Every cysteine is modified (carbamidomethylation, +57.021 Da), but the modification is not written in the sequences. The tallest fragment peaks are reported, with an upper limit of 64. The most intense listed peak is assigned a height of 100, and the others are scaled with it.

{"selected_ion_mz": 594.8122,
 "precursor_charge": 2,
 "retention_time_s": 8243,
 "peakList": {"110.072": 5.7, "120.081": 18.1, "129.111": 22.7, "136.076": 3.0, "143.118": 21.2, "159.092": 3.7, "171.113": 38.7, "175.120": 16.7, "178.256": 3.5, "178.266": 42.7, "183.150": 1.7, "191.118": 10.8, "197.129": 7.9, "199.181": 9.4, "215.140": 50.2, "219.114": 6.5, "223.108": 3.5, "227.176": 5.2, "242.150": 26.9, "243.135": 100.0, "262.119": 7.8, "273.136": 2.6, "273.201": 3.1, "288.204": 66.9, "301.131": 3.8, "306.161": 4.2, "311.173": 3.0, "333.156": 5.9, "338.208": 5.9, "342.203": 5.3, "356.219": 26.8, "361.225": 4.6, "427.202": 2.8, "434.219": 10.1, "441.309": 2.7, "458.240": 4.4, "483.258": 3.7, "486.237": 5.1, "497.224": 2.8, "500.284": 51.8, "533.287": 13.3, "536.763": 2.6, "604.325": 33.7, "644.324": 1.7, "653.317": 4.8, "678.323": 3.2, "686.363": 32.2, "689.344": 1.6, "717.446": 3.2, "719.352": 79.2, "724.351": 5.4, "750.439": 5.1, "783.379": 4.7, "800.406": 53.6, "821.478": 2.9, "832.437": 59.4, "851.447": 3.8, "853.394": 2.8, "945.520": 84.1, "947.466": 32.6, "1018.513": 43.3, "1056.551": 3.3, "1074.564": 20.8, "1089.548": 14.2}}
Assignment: VAAFNWPDIR
ID confidence: confident, 99%
Chemical formula: C56H81N15O14 | Intensity explained: 39% | From protein: Cobalamin biosynthesis protein (cobW, Q2K7B9) | Location: 112-121 | Termini: one end was not made by the enzyme
Fragment matches:
ion	m/z
y1	175.120
y2	288.204
y4	500.284
y5	686.363
y6	800.406
y7	947.466
y8	1018.513
y9	1089.548
b2	171.113
b3	242.150
b6	689.344
y4-17	483.258
y6-17	783.379
y9-17^2	536.763
b5-17	486.237
a2	143.118
internal AFN	333.156
imm(F)	120.081
imm(W)	159.092

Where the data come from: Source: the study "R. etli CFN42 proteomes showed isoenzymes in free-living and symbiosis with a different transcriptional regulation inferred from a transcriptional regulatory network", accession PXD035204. Origin (species): Rhizobium etli CFN 42. The proteins had been digested by trypsin. Run on LTQ, fragmented with HCD.